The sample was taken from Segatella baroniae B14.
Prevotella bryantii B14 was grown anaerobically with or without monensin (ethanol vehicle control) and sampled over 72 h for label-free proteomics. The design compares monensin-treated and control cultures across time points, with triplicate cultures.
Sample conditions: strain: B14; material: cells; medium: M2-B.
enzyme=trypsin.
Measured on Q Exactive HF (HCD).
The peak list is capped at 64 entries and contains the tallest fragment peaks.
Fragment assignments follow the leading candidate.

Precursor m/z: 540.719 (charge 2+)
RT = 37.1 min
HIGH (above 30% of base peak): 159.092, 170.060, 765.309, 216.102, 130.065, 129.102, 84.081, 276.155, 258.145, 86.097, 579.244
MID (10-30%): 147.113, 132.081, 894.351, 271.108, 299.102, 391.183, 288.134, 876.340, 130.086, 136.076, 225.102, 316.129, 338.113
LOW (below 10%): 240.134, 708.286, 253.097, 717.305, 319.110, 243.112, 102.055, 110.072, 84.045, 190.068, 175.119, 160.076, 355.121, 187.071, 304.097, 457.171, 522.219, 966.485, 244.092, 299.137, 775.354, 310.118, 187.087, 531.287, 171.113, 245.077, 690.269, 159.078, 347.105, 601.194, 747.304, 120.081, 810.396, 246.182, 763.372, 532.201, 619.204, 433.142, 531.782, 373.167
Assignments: 147.113 -> y1 +K, 276.155 -> y2 +E, 391.183 -> y3 +D, 522.219 -> y4 +M, 579.244 -> y5 +G, 708.286 -> y6 +E, 765.309 -> y7 +G, 894.351 -> y8 +E, 316.129 -> b2 +WE, 129.102 -> y1-18, 130.086 -> y1-17, 258.145 -> y2-18, 747.304 -> y7-18, 876.340 -> y8-18, 288.134 -> a2, 532.201 -> p-17(2+), 159.078 -> internal EG-28, 187.071 -> internal EG, 244.092 -> internal GEG, 245.077 -> internal DE, 304.097 -> internal GMD, 433.142 -> internal EGMD, 84.045 -> Imm-E-18, 84.081 -> Imm-K-17, 102.055 -> Imm-E, 159.092 -> Imm-W
Top hit: WEGEGMDEK
Est. probability: 99%
Other candidates: none found
Elemental formula: C45H65N11O18S
Intensity explained: 54%
Cleavages seen: 8 of 8
From protein: GDP-mannose 4,6-dehydratase (gmd, D8E0A1)
Residues: 273-281
Precursor neutral mass: 1079.423 Da
Order taken from the database: none